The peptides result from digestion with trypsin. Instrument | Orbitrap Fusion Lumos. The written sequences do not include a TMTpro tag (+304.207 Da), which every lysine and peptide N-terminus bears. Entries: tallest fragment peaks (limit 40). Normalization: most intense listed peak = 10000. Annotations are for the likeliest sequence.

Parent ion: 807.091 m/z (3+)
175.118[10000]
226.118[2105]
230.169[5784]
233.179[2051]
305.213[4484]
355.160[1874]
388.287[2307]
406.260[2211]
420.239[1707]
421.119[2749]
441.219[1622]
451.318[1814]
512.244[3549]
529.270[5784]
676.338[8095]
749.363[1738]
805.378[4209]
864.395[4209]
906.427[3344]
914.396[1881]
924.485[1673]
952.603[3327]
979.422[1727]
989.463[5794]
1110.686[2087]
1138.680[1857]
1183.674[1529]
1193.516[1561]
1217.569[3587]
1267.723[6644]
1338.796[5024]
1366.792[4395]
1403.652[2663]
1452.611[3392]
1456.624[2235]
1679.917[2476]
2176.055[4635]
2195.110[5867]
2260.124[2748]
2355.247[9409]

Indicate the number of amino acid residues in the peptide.
It has 14 residues.

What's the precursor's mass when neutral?
From (m/z − 1.00728) × 3 we get 2418.251 Da.

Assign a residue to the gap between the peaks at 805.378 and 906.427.
Gap of 101.049 observed, consistent with residue mass 101.048 for threonine (T).

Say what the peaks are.
175.12 y1+; 305.21 cleaved tag; 355.16 int(PQE); 406.26 b1+; 512.24 y4-NH3+; 529.27 y4+; 676.34 y5+; 805.38 y6+; 906.43 y7+; 952.60 b3+; 989.46 y8-CH4SO+; 1110.69 a4+; 1138.68 b4+; 1217.57 y10-CH4SO+; 1267.72 b5+; 1338.80 a6+; 1366.79 b6+; 1403.65 y11-CH4SO+; 1679.92 b9-CH4SO+

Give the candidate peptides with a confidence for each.
1. TNKWEVM(ox)TEFPQER (0.99)

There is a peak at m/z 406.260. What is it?
The signal at m/z 406.260 corresponds to b1+, namely the first residue (T), charge 1+.

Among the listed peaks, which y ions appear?
y1, y4, y5, y6 and y7.

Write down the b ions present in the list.
b1, b3, b4, b5 and b6.